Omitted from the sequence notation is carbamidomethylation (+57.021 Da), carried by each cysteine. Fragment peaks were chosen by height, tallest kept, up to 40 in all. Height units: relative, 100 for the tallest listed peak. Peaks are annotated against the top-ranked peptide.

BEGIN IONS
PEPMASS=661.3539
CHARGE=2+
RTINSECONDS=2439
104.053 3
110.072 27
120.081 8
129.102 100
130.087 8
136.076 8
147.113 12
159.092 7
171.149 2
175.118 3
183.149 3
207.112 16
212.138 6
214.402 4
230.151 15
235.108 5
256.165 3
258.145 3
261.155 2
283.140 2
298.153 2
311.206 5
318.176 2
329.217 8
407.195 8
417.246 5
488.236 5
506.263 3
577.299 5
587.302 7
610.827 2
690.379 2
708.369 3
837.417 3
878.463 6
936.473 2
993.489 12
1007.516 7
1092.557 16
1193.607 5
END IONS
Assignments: 147.113 y_1+; 407.195 y_3+; 506.263 y_4+; 577.299 y_5+; 690.379 y_6+; 878.463 y_8+; 993.489 y_9+; 1092.557 y_10+; 610.827 y_11++; 230.151 b_2+; 329.217 b_3+; 129.102 y_1-H2O+; 130.087 y_1-NH3+; 258.145 y_2-H2O+; 212.138 b_2-H2O+; 311.206 b_3-H2O+; 104.053 imm M
Proposed peptide: TKVDSTLAVMEK
Estimated probability: 99%
Mods: none
Elemental formula: C56H100N14O20S
Calculated monoisotopic mass: 1320.6959 Da
Precursor error: -2.0 ppm
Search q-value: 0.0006
Precursor neutral mass: 1320.693 Da
Stretches of unproven order: S5-T6, M10-E11

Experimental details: Organism of origin: Dreissena polymorpha. Digestion protease: trypsin. Instrument of acquisition: Q Exactive HF.